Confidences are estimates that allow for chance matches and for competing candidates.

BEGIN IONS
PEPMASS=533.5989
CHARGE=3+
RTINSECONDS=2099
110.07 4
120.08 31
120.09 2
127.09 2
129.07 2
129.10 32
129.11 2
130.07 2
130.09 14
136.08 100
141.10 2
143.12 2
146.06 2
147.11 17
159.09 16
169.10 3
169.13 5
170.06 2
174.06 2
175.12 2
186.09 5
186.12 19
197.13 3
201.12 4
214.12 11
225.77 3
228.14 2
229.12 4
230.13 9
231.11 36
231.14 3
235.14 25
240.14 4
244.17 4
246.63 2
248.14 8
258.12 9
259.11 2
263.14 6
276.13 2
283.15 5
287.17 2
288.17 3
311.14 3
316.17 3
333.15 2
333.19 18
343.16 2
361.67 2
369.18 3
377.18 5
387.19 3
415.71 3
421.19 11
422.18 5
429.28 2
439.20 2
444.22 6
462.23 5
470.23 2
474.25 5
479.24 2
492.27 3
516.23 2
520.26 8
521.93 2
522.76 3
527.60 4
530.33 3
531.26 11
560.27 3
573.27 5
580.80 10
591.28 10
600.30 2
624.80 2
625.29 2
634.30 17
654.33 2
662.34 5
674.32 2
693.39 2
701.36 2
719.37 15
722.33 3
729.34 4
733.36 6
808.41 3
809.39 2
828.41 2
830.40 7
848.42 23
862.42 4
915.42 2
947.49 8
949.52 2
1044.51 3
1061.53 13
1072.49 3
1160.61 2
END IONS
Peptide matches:
- QFYVNVEKEEWK: confident
Molecular formula: C75H107N17O22 | Intensity explained: 78% | Cleavages seen: 10 of 11 | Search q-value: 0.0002 | Order taken from the database: Q1-F2
Annotated peaks: Imm-Y (136.08), y1-H2O (129.10), Imm-F (120.08), int YV-CO (235.14), y6 (848.42), int VN-CO (186.12), y2 (333.19), y1 (147.11), b5-H2O (634.30), Imm-W (159.09), y5 (719.37), y1-NH3 (130.09), y8 (1061.53), b3-H2O (421.19), y8++ (531.26), int VN (214.12), y4 (591.28), y9++ (580.80), b2-H2O (258.12), y7 (947.49), b4-H2O (520.26), a2 (248.14), y6-H2O (830.40), int YV (263.14), b6-H2O (733.36), y3-H2O (444.22), int FY-CO (283.15), y10++ (662.34), y4-H2O (573.27), y3 (462.23), int YVN (377.18), b3-NH3 (422.18), y7++ (474.25), int VE (229.12), b7-H2O (862.42), parent-H2O+++ (527.60), int VE-CO (201.12), int FY (311.14), int EKE (387.19), y8-NH3++ (522.76), y8-NH3 (1044.51), y2-NH3 (316.17), int EKE-H2O (369.18), y6-H2O++ (415.71), b9-H2O++ (560.27), int EKEE (516.23), y9 (1160.61), y5-H2O (701.36), b2 (276.13), b2-NH3 (259.11), b10-H2O++ (624.80), b3 (439.20), int NVE (343.16), b10-NH3++ (625.29)

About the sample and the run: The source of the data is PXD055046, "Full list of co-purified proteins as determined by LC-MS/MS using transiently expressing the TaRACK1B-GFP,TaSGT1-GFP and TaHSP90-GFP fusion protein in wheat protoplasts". The sample was prepared from Triticum aestivum. The proteins were cleaved with trypsin. The peptide ions were fragmented by HCD.